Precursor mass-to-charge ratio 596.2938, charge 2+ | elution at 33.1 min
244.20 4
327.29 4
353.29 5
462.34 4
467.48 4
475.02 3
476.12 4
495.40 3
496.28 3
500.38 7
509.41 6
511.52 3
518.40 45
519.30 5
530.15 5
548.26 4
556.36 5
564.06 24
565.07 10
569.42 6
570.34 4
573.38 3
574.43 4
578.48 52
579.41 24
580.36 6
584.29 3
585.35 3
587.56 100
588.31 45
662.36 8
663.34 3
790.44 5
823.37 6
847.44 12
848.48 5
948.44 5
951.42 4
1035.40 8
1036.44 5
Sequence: GVSTGQAEDSLK
Confidence in the match: 98%
Could also be: none
Modified residues: none
Mass error: -4.1 ppm
Matched intensity: 44%
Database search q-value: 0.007
Observed mass: 1190.573 Da
Annotation: 462.34 is y4 | 662.36 is y6 | 790.44 is y7 | 847.44 is y8 | 948.44 is y9 | 518.40 is y10 2+ | 244.20 is b3 | 530.15 is b6 | 327.29 is b4-H2O | 584.29 is b7-NH3 | 587.56 is precursor-H2O 2+ | 663.34 is y6 M+1 | 848.48 is y8 M+1

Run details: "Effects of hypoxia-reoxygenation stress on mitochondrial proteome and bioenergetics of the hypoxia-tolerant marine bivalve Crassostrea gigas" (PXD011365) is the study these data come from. The sample under study is from Magallana gigas. Recorded for this sample: material: gill mitochondria; extract: phosphoprotein-enriched mitochondrial proteins. The proteins were cleaved with trypsin. Fragmented by CID. Fragment m/z values are accurate only to about 0.5.